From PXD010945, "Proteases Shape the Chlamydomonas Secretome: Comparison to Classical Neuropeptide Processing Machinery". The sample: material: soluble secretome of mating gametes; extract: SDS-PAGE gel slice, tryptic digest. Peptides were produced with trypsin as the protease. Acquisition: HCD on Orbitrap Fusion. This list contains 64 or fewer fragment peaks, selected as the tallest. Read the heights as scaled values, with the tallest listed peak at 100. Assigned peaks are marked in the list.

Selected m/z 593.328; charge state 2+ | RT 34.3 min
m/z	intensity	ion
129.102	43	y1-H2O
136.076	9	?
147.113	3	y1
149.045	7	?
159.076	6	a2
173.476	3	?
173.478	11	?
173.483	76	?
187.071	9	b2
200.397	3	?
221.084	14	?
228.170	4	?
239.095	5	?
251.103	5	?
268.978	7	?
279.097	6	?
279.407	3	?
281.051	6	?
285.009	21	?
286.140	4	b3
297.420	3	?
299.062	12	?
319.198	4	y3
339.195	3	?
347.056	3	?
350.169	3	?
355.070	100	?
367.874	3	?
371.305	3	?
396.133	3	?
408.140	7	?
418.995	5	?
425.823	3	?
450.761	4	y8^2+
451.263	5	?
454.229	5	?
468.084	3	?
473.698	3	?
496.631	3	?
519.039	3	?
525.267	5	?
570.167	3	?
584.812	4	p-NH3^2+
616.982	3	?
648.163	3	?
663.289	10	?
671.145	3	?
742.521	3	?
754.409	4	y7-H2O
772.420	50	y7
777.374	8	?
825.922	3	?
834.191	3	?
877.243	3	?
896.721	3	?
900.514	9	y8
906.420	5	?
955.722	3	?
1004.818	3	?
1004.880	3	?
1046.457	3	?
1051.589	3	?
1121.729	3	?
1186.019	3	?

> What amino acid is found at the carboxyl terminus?
That is lysine (K).

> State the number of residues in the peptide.
Peptide length = 11 residues.

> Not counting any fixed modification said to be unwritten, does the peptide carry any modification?
None to report.

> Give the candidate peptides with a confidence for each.
DAVKPLQDATK - confident, 99%

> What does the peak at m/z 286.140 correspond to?
m/z 286.140 is b3: the first 3 residues (DAV), charge 1+.

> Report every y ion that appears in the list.
y1, y3, y7 and y8.